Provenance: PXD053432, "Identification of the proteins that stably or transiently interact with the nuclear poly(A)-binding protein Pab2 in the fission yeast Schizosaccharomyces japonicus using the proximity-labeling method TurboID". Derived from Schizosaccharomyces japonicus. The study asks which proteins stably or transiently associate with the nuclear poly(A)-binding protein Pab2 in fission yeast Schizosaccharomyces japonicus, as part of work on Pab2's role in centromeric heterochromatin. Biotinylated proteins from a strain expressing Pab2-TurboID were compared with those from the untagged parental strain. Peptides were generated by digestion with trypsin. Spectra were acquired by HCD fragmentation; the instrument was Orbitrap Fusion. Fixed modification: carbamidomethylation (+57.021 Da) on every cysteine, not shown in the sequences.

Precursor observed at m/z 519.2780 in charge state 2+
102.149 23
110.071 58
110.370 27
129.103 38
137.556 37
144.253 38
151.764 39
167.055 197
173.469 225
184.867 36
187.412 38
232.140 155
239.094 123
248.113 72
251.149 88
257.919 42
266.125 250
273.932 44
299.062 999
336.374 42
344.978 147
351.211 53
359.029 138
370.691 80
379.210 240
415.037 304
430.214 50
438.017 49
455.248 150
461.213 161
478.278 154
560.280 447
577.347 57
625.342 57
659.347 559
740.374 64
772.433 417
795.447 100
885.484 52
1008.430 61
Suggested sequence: GAHLVVGGDGR
Est. probability: 0.99
Molecular formula: C43H72N16O14
Intensity explained: 48%
Bond coverage: 6 of 10
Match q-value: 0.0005
Source protein: phosphoglucomutase (alpha-D-glucose-1,6-bisphosphate-dependent) (pgm1, B6K020)
Observed mass: 1036.541 Da
Stretches of unproven order: G1-A2, G7-D9, G10-R11
Peak labels: 110.071 imm. H, 232.140 y2, 248.113 b3-H2O, 251.149 int(HL), 266.125 b3, 379.210 b4, 455.248 y9++, 461.213 y5, 478.278 b5, 560.280 y6, 577.347 b6, 659.347 y7, 772.433 y8